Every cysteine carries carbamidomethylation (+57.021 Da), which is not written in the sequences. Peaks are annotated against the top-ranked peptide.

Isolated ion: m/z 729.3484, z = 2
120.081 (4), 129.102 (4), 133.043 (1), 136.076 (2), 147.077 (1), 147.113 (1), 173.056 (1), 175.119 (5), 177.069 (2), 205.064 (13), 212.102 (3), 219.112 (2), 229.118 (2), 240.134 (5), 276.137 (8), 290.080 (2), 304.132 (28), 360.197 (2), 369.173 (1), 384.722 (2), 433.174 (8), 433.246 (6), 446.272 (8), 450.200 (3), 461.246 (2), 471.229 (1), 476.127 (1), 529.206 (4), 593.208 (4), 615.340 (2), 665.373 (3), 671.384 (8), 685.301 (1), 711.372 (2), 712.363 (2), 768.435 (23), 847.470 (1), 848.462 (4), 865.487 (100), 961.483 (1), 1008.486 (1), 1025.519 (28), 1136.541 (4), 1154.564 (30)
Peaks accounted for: {"175.119": "y1", "360.197": "y3", "461.246": "y4", "671.384": "y6", "768.435": "y7", "384.722": "y7^2+", "865.487": "y8", "433.246": "y8^2+", "1025.519": "y9", "1154.564": "y10", "205.064": "b2", "304.132": "b3", "433.174": "b4", "593.208": "b5", "847.470": "y8-H2O", "848.462": "y8-NH3", "1008.486": "y9-NH3", "1136.541": "y10-H2O", "240.134": "b3-CH4SO", "529.206": "b5-CH4SO", "177.069": "a2", "276.137": "a3", "229.118": "internal VE", "290.080": "internal EC", "133.043": "Imm-C(cam)"}
Best hit: M[+15.9949]GVECPPPLTNAR, probability 99%
Mods: oxidation on M1
Calculated mass: 1456.6803 Da
Explained intensity: 87%
Cleavages seen: 9 of 12
From protein: lysine--tRNA ligase (SMACR_01083, A0A8S8ZWU0)
Residues: 446-458

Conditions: Sample from Sordaria macrospora. Experimental condition: strain: R19027 (wild type); genotype: wild type; genome: PRJNA391581; material: mycelium; time: 7 days; medium: BMM liquid medium; method: trypsin digestion, pH 8. The digesting enzyme was trypsin.